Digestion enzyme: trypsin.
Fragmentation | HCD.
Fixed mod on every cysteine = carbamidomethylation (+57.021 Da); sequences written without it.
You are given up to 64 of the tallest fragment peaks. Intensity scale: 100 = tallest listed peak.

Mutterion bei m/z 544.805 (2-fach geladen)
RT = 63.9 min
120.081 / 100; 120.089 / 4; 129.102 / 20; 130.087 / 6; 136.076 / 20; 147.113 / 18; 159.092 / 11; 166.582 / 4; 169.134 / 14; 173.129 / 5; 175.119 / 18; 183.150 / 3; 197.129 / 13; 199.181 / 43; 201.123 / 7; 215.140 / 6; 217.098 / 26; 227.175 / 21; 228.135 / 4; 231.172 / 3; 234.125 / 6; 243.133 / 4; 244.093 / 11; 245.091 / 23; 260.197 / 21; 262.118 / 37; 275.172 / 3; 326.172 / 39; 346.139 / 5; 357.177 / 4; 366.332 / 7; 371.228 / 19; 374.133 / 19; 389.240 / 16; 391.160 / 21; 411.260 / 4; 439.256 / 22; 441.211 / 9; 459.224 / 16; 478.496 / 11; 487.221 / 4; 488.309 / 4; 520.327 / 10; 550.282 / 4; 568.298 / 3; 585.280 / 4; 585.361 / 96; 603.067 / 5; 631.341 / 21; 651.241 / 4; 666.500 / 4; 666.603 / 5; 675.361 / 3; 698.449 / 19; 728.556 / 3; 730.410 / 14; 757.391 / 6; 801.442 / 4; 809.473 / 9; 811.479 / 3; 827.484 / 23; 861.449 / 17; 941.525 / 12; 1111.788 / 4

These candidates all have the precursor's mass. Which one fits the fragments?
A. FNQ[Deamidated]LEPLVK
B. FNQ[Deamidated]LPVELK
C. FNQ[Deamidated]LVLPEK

B, sequence FNQ[Deamidated]LPVELK.

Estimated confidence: confident
Marked peaks: 120.08 = imm(F), 129.10 = y1-H2O, 130.09 = y1-NH3, 147.11 = y1, 169.13 = internal PV-CO, 197.13 = internal PV, 215.14 = internal Q[Deamidated]L-CO, 234.13 = a2, 243.13 = internal Q[Deamidated]L, 244.09 = internal NQ[Deamidated], 245.09 = b2-NH3, 260.20 = y2, 262.12 = b2, 326.17 = internal PVE, 357.18 = internal NQ[Deamidated]L, 371.23 = y3-H2O, 374.13 = b3-NH3, 389.24 = y3, 391.16 = b3, 439.26 = internal Q[Deamidated]LPV, 487.22 = b4-NH3, 488.31 = y4, 585.36 = y5, 698.45 = y6, 809.47 = y7-H2O, 827.48 = y7, 941.53 = y8